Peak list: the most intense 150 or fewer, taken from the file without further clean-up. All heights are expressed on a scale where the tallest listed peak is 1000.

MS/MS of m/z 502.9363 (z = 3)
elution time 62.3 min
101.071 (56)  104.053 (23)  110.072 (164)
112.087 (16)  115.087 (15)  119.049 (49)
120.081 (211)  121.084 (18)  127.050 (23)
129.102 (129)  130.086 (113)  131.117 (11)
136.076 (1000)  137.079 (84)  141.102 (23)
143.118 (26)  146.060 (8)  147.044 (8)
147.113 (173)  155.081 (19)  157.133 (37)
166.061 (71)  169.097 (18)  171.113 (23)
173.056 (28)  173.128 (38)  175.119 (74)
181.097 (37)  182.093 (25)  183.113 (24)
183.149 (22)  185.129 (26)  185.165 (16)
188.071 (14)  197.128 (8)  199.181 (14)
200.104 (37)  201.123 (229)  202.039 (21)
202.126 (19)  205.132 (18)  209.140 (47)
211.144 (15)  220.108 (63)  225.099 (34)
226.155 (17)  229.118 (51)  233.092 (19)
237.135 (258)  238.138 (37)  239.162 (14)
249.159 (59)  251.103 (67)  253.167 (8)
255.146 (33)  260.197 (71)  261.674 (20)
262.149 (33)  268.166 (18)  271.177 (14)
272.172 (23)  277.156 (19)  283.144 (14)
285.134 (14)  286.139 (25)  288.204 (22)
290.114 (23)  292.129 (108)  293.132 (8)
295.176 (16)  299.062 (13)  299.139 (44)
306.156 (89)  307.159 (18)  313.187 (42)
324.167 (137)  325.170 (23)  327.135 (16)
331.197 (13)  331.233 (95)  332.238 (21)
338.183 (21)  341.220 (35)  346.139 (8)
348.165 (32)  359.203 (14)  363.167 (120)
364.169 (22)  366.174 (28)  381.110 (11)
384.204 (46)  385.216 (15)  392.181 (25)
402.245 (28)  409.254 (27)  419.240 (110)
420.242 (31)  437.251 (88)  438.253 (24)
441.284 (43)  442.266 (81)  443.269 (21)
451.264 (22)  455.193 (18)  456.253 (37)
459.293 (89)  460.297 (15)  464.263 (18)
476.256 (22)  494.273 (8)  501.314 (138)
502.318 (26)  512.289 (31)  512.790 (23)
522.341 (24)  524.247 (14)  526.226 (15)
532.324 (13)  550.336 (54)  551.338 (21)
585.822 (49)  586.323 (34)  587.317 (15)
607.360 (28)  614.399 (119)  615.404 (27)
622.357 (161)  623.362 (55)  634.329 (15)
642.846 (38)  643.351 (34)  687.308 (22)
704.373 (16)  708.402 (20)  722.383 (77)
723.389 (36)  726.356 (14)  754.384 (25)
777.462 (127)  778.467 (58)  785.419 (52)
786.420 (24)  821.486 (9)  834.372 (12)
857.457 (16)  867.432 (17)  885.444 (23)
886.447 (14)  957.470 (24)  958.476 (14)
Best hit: VHSLLGDYYQAIK - 0.99
Elemental formula: C70H107N17O20
Calculated mass: 1505.7878 Da
Bonds covered: 12 of 12
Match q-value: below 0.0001
Protein match: Eukaryotic translation initiation factor 3 subunit L (eIF3l, Q9VTU4)
Location: 251-263
Protein's organism: Drosophila melanogaster
Precursor neutral mass: 1505.787 Da
Labelled peaks:
imm Q 101.071
imm H 110.072
y1-H2O 129.102
y1-NH3 130.086
imm Y 136.076
imm Y iso1 137.079
internal LG-CO 143.118
y1 147.113
internal AI-CO 157.133
internal LG 171.113
internal GD 173.056
internal SL-CO 173.128
internal SL-H2O 183.113
internal AI 185.129
internal QA 200.104
internal SL 201.123
internal SL iso1 202.126
a2 209.140
internal HS 225.099
b2 237.135
b2 iso1 238.138
y2 260.197
internal LGD 286.139
internal YQ 292.129
internal YQ iso1 293.132
b6-H2O++ 295.176
internal YY-CO 299.139
b3-H2O 306.156
b3-H2O iso1 307.159
internal QAI 313.187
b3 324.167
b3 iso1 325.170
internal YY 327.135
y3 331.233
y3 iso1 332.238
internal HSL 338.183
internal YQA 363.167
internal YQA iso1 364.169
a4 409.254
b4-H2O 419.240
b4-H2O iso1 420.242
b4 437.251
b4 iso1 438.253
y4-H2O 441.284
y4-NH3 442.266
y4-NH3 iso1 443.269
internal HSLL 451.264
internal YYQ 455.193
y4 459.293
y4 iso1 460.297
a5 522.341
b5-H2O 532.324
b5 550.336
b5 iso1 551.338
b6 607.360
y5 622.357
y5 iso1 623.362
y12++ 704.373
b7 722.383
b7 iso1 723.389
y6 785.419
y6 iso1 786.420
a8 857.457
b8-H2O 867.432
b8 885.444
b8 iso1 886.447
y8 957.470
y8 iso1 958.476

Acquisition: Material from Drosophila melanogaster was analysed. Proteolysis was carried out with trypsin. Fragmentation: HCD; instrument: Q Exactive.